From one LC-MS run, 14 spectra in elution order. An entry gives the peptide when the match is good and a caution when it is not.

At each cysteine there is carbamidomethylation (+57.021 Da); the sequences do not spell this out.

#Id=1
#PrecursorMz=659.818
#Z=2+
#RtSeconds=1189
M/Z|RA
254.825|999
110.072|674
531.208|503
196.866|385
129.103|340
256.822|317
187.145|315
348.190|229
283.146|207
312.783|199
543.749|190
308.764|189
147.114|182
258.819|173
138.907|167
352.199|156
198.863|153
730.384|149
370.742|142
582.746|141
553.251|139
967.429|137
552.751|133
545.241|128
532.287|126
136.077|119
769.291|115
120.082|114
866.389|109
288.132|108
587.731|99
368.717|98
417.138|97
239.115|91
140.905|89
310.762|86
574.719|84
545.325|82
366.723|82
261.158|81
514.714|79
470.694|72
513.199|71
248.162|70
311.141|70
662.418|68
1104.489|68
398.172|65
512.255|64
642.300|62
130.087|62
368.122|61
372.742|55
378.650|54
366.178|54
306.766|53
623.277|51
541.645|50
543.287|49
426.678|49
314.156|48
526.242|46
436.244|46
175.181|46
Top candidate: TIHTCYGHTTK
Confidence in the match: 99%
Calculated mass: 1317.6136 Da | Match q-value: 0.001 | From protein: Pom152p (POM152, A0A1D8PG44) | Protein positions: 658-668 | Precursor neutral mass: 1317.621 Da | Stretches of unproven order: T1-I2, C5-Y6, G7-T9
Peaks accounted for: 110.072 imm(H); 129.103 y1-H2O; 130.087 y1-NH3; 136.077 imm(Y); 147.114 y1; 187.145 a2; 248.162 y2; 352.199 b3; 543.287 y5; 543.749 y9-H2O++; 552.751 y9++; 553.251 y9++ isotope; 866.389 y7; 967.429 y8; 1104.489 y9

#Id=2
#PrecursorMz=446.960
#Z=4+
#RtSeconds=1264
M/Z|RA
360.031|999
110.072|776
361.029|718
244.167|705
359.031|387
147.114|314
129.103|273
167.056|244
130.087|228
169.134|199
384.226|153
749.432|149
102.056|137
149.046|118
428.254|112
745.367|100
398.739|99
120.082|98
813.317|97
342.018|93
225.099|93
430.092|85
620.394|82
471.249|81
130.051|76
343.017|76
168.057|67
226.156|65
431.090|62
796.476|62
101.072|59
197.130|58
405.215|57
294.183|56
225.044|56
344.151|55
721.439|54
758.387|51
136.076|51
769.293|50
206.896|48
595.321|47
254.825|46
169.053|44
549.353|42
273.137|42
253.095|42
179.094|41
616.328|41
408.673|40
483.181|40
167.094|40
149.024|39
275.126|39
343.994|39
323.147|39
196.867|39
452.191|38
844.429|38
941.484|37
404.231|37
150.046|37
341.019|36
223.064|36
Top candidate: (ac)-STDHHSHPVEGHQFK
Confidence in the match: 99%
Calculated mass: 1783.8026 Da | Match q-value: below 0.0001 | From protein: calcium/calmodulin-dependent protein kinase (CMK2, Q59XV1) | Protein positions: 2-16 | Precursor neutral mass: 1783.811 Da | Stretches of unproven order: T2-H4, H5-H7, G11-Q13
Peaks accounted for: 101.072 imm(Q); 102.056 a1; 110.072 imm(H); 120.082 imm(F); 129.103 y1-H2O; 130.051 b1; 130.087 y1-NH3; 147.114 y1; 294.183 y2; 323.147 int. GHQ; 404.231 y3-H2O; 405.215 y3-NH3; 452.191 int. EGHQ; 471.249 y8++; 483.181 b4; 616.328 y5; 745.367 y6; 844.429 y7; 941.484 y8

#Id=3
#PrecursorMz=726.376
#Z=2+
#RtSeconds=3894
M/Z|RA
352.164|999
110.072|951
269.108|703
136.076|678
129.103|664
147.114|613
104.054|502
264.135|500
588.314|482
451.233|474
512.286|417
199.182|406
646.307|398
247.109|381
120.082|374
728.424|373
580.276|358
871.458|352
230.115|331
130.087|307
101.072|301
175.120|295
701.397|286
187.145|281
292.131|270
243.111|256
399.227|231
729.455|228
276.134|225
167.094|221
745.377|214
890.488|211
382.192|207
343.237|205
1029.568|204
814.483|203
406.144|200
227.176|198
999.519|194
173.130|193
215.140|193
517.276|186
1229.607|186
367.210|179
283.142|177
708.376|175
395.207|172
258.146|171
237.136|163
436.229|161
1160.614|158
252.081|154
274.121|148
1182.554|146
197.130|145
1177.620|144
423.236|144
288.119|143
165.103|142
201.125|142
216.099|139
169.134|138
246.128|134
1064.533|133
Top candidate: QYMSQLIANQQK
Confidence in the match: 99%
Calculated mass: 1450.7238 Da | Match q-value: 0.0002 | From protein: Uncharacterized protein (CAALFM_C105660CA, A0A1D8PDK7) | Protein positions: 490-501 | Precursor neutral mass: 1450.737 Da | Stretches of unproven order: Q1-Y2, S4-Q5, N9-Q11
Peaks accounted for: 101.072 a1; 104.054 imm(M); 129.103 y1-H2O; 130.087 y1-NH3; 136.076 imm(Y); 147.114 y1; 258.146 y2-NH3; 264.135 a2; 274.121 b2-H2O; 292.131 b2; 406.144 b3-NH3; 517.276 y4; 588.314 y5; 701.397 y6; 814.483 y7; 1029.568 y9; 1160.614 y10

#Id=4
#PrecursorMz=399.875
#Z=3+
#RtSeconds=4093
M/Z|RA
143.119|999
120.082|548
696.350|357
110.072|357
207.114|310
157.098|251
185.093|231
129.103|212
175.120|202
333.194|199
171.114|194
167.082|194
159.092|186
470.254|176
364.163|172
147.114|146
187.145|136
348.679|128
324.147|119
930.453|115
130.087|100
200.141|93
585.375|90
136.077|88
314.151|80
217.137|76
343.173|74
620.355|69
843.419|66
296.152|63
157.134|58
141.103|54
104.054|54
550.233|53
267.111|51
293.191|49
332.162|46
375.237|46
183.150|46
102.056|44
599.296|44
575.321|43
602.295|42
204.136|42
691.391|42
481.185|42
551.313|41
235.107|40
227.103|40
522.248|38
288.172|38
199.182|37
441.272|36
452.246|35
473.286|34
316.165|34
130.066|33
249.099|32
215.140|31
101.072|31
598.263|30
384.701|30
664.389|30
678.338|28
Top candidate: AVPSFPEHWK
Confidence in the match: 99%
Calculated mass: 1196.5978 Da | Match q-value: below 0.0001 | From protein: Small ribosomal subunit protein mS35 (CAALFM_C103280WA, Q5AI30) | Protein positions: 267-276 | Precursor neutral mass: 1196.603 Da | Stretches of unproven order: A1-V2
Peaks accounted for: 102.056 imm(E); 110.072 imm(H); 120.082 imm(F); 129.103 y1-H2O; 130.087 y1-NH3; 143.119 a2; 147.114 y1; 157.098 int. PS-CO; 159.092 imm(W); 167.082 int. PS-H2O; 171.114 b2; 185.093 int. PS; 207.114 int. SF-CO; 227.103 int. PE; 235.107 int. SF; 249.099 int. EH-H2O; 267.111 int. EH; 296.152 int. HW-CO; 314.151 int. PSF-H2O; 316.165 y2-NH3; 324.147 int. HW; 332.162 int. PSF; 333.194 y2; 343.173 y8+++; 348.679 y5++; 364.163 int. PEH; 452.246 y3-H2O; 470.254 y3; 599.296 y4; 678.338 y5-H2O; 696.350 y5; 843.419 y6; 930.453 y7

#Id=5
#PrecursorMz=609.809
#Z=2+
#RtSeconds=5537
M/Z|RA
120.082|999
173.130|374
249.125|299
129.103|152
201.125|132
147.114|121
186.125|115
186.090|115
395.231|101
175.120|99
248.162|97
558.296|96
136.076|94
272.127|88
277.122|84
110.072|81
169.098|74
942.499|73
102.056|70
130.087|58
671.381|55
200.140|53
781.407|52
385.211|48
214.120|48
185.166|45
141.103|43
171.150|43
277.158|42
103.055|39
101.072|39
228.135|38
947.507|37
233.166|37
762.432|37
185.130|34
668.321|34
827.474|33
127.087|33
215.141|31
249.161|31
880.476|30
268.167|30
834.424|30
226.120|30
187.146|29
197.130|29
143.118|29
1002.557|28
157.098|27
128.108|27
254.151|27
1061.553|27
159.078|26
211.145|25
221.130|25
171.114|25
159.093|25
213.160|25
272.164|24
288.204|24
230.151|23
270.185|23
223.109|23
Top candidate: FEDGVIYFTK
Confidence in the match: 99%
Calculated mass: 1217.5968 Da | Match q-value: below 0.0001 | From protein: Proteasome regulatory particle lid subunit (RPN12, Q59SD0) | Protein positions: 241-250 | Precursor neutral mass: 1217.603 Da | Stretches of unproven order: F1-E2, G4-V5
Peaks accounted for: 102.056 imm(E); 120.082 imm(F); 129.103 y1-H2O; 130.087 y1-NH3; 136.076 imm(Y); 147.114 y1; 157.098 int. GV; 185.166 int. VI-CO; 213.160 int. VI; 230.151 y2-H2O; 248.162 y2; 249.125 a2; 249.161 int. IY-CO; 270.185 int. GVI; 272.127 int. DGV; 277.122 b2; 277.158 int. IY; 385.211 int. DGVI; 395.231 y3; 558.296 y4; 671.381 y5; 827.474 y7; 942.499 y8

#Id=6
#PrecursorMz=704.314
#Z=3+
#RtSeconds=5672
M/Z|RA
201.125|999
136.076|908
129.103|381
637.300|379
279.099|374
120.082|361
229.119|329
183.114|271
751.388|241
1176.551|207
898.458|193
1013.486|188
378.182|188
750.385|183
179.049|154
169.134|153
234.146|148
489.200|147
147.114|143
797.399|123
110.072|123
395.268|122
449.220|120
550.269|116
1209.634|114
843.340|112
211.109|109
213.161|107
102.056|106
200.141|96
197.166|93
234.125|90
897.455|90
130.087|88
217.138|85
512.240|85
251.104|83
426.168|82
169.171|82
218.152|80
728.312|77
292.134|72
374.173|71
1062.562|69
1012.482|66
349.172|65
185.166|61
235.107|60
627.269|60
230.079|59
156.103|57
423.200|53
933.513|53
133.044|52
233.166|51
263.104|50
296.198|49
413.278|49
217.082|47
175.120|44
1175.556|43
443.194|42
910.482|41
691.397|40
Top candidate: NFLHGLDLNDEDTDYDSK
Confidence in the match: 99%
Calculated mass: 2109.9127 Da | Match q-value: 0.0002 | From protein: Protein transport protein SSO2 (SSO2, Q59YF0) | Protein positions: 66-83 | Precursor neutral mass: 2109.920 Da | Stretches of unproven order: N1-D7, N9-E11
Peaks accounted for: 102.056 imm(E); 110.072 imm(H); 120.082 imm(F); 129.103 y1-H2O; 130.087 y1-NH3; 136.076 imm(Y); 147.114 y1; 234.125 a2; 234.146 y2; 349.172 y3; 423.200 int. HGLD; 512.240 y4; 627.269 y5; 728.312 y6; 797.399 b7; 843.340 y7; 910.482 b8

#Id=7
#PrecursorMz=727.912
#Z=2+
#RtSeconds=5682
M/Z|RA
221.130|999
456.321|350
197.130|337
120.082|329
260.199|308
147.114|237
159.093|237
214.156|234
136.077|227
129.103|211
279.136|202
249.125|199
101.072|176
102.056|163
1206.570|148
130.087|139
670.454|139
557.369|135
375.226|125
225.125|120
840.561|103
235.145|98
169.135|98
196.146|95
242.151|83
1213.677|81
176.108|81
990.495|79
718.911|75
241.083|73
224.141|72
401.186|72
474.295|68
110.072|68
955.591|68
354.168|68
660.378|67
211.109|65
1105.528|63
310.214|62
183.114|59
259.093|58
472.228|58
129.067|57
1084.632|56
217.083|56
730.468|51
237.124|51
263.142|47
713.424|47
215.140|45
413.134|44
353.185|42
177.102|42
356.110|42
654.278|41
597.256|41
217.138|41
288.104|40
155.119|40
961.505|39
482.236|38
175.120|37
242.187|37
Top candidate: QLEEDGIITPVLK
Confidence in the match: 99%
Calculated mass: 1453.8028 Da | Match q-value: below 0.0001 | From protein: Small ribosomal subunit protein eS25 (RPS25B, A0A1D8PNQ6) | Protein positions: 82-94 | Precursor neutral mass: 1453.809 Da | Stretches of unproven order: Q1-L2, G6-I7, P10-V11
Peaks accounted for: 101.072 a1; 102.056 imm(E); 129.103 y1-H2O; 130.087 y1-NH3; 147.114 y1; 214.156 a2; 224.141 b2-H2O; 225.125 b2-NH3; 242.151 b2; 242.187 y2-H2O; 260.199 y2; 310.214 int. PVL; 353.185 b3-H2O; 354.168 b3-NH3; 456.321 y4; 557.369 y5; 597.256 b5-H2O; 654.278 b6-H2O; 670.454 y6; 718.911 p-H2O++; 840.561 y8; 955.591 y9; 1084.632 y10; 1213.677 y11
Looks chimeric with: TFTDSNEWVDLK [z=2] - 249.125 b2; 375.226 y3; 474.295 y4; 660.378 y5; 990.495 y8; 1105.528 y9; 1206.570 y10

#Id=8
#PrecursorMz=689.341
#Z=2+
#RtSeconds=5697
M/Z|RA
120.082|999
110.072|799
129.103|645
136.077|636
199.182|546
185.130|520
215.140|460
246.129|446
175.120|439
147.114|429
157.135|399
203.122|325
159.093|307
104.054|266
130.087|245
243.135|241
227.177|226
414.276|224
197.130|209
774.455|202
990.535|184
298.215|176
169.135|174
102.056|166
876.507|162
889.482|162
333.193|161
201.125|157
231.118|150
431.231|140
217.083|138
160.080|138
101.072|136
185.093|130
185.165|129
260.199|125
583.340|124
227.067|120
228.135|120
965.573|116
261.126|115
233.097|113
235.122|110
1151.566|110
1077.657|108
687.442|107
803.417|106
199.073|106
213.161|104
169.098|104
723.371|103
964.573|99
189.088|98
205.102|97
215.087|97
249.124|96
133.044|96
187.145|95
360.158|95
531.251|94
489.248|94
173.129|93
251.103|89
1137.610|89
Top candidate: IADDYIEFTYK
Confidence in the match: 60%
Not ruled out: something else - 40%
Precursor neutral mass: 1376.667 Da
Peaks accounted for: 102.056 imm(E); 120.082 imm(F); 129.103 y1-H2O; 130.087 y1-NH3; 136.077 imm(Y); 147.114 y1; 157.135 a2; 185.130 b2; 531.251 y8-NH3++

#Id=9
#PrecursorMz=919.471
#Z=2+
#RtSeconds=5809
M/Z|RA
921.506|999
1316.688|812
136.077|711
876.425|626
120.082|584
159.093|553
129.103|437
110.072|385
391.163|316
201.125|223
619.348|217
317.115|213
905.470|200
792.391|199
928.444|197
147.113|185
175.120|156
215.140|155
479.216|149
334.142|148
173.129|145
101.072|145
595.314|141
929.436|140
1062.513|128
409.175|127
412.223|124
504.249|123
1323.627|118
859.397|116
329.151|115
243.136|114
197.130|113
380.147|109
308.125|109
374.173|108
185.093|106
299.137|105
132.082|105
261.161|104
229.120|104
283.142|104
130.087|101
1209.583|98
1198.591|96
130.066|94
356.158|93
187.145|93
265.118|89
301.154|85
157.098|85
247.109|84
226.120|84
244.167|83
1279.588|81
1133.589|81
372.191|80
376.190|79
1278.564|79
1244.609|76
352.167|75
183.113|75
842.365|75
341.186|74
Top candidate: SGYTLPSNIISNTDVTR
Confidence in the match: 90%
Calculated mass: 1836.9218 Da | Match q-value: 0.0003 | From protein: Large ribosomal subunit protein uL4 (RPL4B, A0A1D8PFV1) | Protein positions: 273-289 | Precursor neutral mass: 1836.927 Da | Stretches of unproven order: S1-Y3, P6-I9, N12-T16
Peaks accounted for: 136.077 imm(Y); 175.120 y1; 299.137 int. PSN; 308.125 b3; 391.163 b4-H2O; 409.175 b4; 412.223 int. LPSN; 504.249 b5-H2O; 792.391 y7; 905.470 y8; 1133.589 b11; 1316.688 y12

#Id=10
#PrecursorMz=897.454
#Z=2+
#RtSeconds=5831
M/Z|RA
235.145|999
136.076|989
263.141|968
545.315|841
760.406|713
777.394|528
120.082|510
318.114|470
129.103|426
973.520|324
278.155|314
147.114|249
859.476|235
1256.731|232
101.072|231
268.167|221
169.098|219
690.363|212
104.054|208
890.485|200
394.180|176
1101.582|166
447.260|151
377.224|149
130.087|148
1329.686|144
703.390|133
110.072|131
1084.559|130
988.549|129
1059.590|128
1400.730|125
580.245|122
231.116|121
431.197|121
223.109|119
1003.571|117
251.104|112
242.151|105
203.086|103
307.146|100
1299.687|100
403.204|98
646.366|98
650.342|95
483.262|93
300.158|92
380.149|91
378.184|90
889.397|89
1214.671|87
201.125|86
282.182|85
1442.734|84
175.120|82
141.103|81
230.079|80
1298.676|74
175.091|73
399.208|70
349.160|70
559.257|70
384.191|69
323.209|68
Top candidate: YVMADLQNVGGTPAVMK
Confidence in the match: 99%
Calculated mass: 1792.8852 Da | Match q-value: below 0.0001 | From protein: dihydroxy-acid dehydratase (ILV3, Q5AJY2) | Protein positions: 343-359 | Precursor neutral mass: 1792.893 Da | Stretches of unproven order: Y1-V2, P13-A14
Peaks accounted for: 101.072 imm(Q); 104.054 imm(M); 129.103 y1-H2O; 130.087 y1-NH3; 136.076 imm(Y); 141.103 int. PA-CO; 147.114 y1; 169.098 int. PA; 175.091 int. MA-CO; 203.086 int. MA; 231.116 int. VM; 235.145 a2; 242.151 int. LQ; 263.141 b2; 268.167 int. PAV; 278.155 y2; 300.158 int. ADL; 318.114 int. MAD; 377.224 y3; 394.180 b3; 399.208 int. PAVM; 431.197 int. MADL; 545.315 y5; 580.245 b5; 646.366 y6; 703.390 y7; 760.406 y8; 859.476 y9; 973.520 y10; 1084.559 y11-NH3; 1101.582 y11; 1214.671 y12; 1329.686 y13; 1400.730 y14

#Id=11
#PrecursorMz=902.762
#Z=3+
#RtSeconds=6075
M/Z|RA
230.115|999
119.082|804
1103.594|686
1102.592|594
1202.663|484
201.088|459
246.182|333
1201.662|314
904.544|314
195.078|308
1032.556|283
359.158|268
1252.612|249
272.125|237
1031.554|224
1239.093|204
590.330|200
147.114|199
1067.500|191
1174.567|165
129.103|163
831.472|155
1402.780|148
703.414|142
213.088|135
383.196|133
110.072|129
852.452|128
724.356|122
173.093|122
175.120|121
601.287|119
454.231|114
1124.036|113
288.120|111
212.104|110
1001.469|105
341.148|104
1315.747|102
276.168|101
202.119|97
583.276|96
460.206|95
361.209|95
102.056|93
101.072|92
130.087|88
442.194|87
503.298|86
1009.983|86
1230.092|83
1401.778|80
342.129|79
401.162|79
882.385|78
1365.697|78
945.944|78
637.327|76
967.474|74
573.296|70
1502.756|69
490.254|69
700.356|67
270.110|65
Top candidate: TQETLDQCVEHIGEVDKSFEDVK
Confidence in the match: 99%
Calculated mass: 2705.2490 Da | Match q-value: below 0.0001 | From protein: Succinate dehydrogenase [ubiquinone] flavoprotein subunit, mitochondrial (SDH12, Q5A1E8) | Protein positions: 522-544 | Precursor neutral mass: 2705.264 Da | Stretches of unproven order: T1-Q2, Q7-E10, G13-V15
Peaks accounted for: 101.072 imm(Q); 102.056 imm(E); 110.072 imm(H); 129.103 y1-H2O; 130.087 y1-NH3; 147.114 y1; 202.119 a2; 212.104 b2-H2O; 213.088 b2-NH3; 230.115 b2; 246.182 y2; 341.148 b3-H2O; 342.129 b3-NH3; 359.158 b3; 361.209 y3; 442.194 b4-H2O; 460.206 b4; 490.254 y4; 573.296 b5; 637.327 y5; 724.356 y6; 852.452 y7; 967.474 y8; 1001.469 y17-NH3++; 1009.983 y17++; 1067.500 y18++; 1124.036 y19++; 1174.567 y20++; 1239.093 y21++; 1252.612 y11; 1365.697 y12; 1502.756 y13

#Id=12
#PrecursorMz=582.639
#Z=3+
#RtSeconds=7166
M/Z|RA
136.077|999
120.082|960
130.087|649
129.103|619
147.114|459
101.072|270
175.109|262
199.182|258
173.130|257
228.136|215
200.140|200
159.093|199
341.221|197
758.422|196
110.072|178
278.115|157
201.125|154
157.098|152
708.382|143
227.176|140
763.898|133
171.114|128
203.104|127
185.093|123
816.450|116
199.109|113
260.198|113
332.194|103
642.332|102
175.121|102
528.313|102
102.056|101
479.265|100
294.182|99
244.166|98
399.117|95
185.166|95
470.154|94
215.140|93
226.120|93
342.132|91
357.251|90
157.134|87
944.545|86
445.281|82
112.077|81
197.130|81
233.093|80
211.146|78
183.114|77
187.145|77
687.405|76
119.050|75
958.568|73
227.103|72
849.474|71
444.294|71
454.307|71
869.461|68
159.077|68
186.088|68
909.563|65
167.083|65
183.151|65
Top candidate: TTQGDDALKELENALK
Confidence in the match: 99%
Calculated mass: 1744.8843 Da | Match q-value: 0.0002 | From protein: Mannan polymerase complex subunit MNN9 (MNN9, P53697) | Protein positions: 130-145 | Precursor neutral mass: 1744.895 Da | Stretches of unproven order: G4-L8, L11-E12, N13-A14
Peaks accounted for: 101.072 imm(Q); 102.056 imm(E); 129.103 y1-H2O; 130.087 y1-NH3; 147.114 y1; 175.109 a2; 185.093 b2-H2O; 203.104 b2; 260.198 y2; 445.281 y4; 687.405 y6; 708.382 y13++; 763.898 y14-NH3++; 816.450 y7; 944.545 y8

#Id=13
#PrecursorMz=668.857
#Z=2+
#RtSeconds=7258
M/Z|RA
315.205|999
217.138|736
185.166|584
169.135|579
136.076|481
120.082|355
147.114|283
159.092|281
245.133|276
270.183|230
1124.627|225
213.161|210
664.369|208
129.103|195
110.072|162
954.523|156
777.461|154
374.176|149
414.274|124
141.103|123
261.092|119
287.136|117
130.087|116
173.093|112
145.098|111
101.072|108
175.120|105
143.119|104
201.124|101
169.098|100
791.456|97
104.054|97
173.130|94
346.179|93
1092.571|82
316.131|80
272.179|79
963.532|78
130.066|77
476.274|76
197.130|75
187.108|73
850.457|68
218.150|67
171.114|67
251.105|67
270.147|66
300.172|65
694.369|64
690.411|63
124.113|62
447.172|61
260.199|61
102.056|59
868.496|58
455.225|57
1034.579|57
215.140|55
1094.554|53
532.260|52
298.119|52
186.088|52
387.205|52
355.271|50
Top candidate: IMEWLSYVPAK
Confidence in the match: 99%
Calculated mass: 1335.6897 Da | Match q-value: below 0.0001 | From protein: Acetyl-CoA carboxylase (ACC1, A0A1D8PRR7) | Protein positions: 1842-1852 | Precursor neutral mass: 1335.699 Da | Stretches of unproven order: I1-M2, S6-Y7
Peaks accounted for: 102.056 imm(E); 104.054 imm(M); 129.103 y1-H2O; 130.087 y1-NH3; 136.076 imm(Y); 141.103 int. PA-CO; 147.114 y1; 159.092 imm(W); 169.098 int. PA; 169.135 int. VP-CO; 197.130 int. VP; 201.124 y2-NH3; 217.138 a2; 218.150 y2; 245.133 b2; 251.105 int. SY; 261.092 int. ME; 272.179 int. WL-CO; 298.119 int. EW-H2O; 300.172 int. WL; 315.205 y3; 316.131 int. EW; 346.179 a3; 374.176 b3; 387.205 int. WLS; 414.274 y4; 447.172 int. MEW; 664.369 y6; 777.461 y7; 963.532 y8; 1092.571 y9
Looks chimeric with: VIGLYTTLSELK [z=2] - 213.161 b2; 260.199 y2; 270.183 b3; 476.274 y4; 690.411 y6; 791.456 y7; 954.523 y8; 1124.627 y10

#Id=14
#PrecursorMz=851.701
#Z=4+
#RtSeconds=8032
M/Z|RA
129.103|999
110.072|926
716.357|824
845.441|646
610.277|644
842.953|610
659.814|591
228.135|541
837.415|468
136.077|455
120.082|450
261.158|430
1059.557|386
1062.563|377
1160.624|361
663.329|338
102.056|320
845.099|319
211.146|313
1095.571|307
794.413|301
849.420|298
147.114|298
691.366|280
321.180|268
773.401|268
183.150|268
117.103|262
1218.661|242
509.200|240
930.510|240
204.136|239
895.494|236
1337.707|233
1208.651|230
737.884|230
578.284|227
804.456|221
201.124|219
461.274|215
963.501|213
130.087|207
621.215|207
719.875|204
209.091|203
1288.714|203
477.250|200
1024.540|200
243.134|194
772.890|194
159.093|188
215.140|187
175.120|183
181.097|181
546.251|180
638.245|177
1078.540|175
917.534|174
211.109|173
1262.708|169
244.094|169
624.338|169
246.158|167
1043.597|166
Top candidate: VQAHGDRENPDVLIEISEIKDQLLLEQSSK
Confidence in the match: 90%
Calculated mass: 3402.7631 Da | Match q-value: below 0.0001 | From protein: Hgt2p (HGT2, Q59VZ0) | Protein positions: 234-263 | Precursor neutral mass: 3402.775 Da | Stretches of unproven order: V1-Q2, A3-D11, I16-I19, D21-Q22, E26-Q27
Peaks accounted for: 102.056 imm(E); 110.072 imm(H); 129.103 y1-H2O; 130.087 y1-NH3; 147.114 y1; 211.109 b2-NH3; 228.135 b2; 321.180 y3; 578.284 y5; 610.277 b11++; 659.814 b12++; 691.366 y6; 716.357 b13++; 772.890 b14++; 804.456 y7; 837.415 b15++; 917.534 y8; 930.510 y16++; 1043.597 y18++; 1059.557 y28+++; 1160.624 y10; 1288.714 y11

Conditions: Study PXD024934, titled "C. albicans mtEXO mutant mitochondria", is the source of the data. Source species: Candida albicans. Experimental condition: material: isolated mitochondria; extract: FASP trypsin digest. Protein digestion was performed with trypsin. Acquisition details: instrument LTQ Orbitrap Elite, fragmentation HCD.